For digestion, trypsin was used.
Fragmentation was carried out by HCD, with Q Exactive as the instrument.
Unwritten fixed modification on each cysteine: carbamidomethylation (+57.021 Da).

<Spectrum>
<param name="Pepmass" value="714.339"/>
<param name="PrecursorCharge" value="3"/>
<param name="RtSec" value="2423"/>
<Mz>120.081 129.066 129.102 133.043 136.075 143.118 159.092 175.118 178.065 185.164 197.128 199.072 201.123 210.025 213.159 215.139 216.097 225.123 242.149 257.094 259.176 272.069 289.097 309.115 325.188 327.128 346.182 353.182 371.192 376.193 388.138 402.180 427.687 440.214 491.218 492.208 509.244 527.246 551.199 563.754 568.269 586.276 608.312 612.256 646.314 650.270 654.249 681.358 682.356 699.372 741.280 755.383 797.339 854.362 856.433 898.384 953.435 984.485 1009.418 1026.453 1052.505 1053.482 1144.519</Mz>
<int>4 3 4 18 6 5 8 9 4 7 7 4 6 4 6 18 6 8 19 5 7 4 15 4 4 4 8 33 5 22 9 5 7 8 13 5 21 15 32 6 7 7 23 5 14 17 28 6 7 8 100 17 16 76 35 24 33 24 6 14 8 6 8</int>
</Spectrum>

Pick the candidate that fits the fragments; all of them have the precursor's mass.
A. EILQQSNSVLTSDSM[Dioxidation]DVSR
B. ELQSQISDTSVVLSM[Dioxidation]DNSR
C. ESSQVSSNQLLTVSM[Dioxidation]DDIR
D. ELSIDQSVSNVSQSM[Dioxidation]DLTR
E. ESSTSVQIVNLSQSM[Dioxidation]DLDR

Final answer: B, ELQSQISDTSVVLSM[Dioxidation]DNSR. Ion matches (b and y): 2 for A, 12 for B, 1 for C, 1 for D and 2 for E.

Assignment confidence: 90%
Fragment assignments: 175.12 is y1, 376.19 is y3, 491.22 is y4, 654.25 is y5, 741.28 is y6, 854.36 is y7, 427.69 is y7^2, 953.44 is y8, 1052.51 is y9, 371.19 is b3, 586.28 is b5, 699.37 is b6, 225.12 is b2-H2O, 353.18 is b3-H2O, 440.21 is b4-H2O, 568.27 is b5-H2O, 681.36 is b6-H2O, 215.14 is a2, 185.16 is VL-CO internal, 201.12 is IS internal, 213.16 is VL internal, 216.10 is QS internal, 242.15 is LQ internal